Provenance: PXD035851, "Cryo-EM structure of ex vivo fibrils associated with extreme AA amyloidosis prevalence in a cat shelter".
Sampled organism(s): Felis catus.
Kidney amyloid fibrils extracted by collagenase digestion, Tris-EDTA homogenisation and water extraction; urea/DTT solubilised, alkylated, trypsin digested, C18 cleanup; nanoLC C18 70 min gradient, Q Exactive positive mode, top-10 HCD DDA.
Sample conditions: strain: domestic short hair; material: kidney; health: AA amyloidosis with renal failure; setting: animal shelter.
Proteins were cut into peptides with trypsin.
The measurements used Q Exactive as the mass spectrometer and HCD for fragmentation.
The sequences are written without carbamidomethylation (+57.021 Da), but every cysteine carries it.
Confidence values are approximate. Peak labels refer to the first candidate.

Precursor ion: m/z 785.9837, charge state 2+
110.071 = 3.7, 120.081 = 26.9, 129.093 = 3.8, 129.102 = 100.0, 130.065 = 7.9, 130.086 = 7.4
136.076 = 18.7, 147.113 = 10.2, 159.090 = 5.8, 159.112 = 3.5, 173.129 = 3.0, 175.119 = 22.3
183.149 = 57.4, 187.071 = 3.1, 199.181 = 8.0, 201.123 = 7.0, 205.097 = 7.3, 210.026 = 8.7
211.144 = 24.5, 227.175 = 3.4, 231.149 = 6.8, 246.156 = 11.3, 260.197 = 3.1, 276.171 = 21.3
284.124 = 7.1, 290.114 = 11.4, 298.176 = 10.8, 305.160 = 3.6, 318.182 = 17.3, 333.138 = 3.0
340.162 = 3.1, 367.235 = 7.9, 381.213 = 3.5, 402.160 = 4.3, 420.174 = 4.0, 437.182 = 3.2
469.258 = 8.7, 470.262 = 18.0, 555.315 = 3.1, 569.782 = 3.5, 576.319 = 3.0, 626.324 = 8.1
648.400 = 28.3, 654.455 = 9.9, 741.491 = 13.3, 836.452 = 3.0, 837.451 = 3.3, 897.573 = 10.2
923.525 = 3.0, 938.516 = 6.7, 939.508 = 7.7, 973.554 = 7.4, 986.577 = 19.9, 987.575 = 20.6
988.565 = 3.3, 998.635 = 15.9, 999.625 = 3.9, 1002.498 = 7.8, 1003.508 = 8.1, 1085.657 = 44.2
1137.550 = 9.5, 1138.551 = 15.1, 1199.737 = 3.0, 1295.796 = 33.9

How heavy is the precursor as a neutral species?
1569.953 Da, which is the difference m/z − 1.00728 multiplied by 2.

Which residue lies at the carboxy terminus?
The residue is lysine (K).

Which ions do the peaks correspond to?
m/z 120.081: Imm-F
m/z 129.102: y1-H2O
m/z 130.086: y1-NH3
m/z 147.113: y1
m/z 260.197: y2
m/z 276.171: b2
m/z 298.176: int. PIS
m/z 555.315: int. PISTGV
m/z 648.400: y13^2
m/z 654.455: y6
m/z 741.491: y7
m/z 897.573: y9
m/z 1085.657: y11
m/z 1295.796: y13

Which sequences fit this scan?
FKPISTGVSPLALIK - near certain

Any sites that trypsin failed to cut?
Count: 0.

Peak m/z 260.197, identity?
The identity of the m/z 260.197 peak is y2: the last 2 residues (IK), charge 1+.

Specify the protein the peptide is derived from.
Vitellogenin domain-containing protein (APOB, A0ABI7X5H2), residues 210 to 224.

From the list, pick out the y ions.
y1, y2, y6, y7, y9, y11 and y13.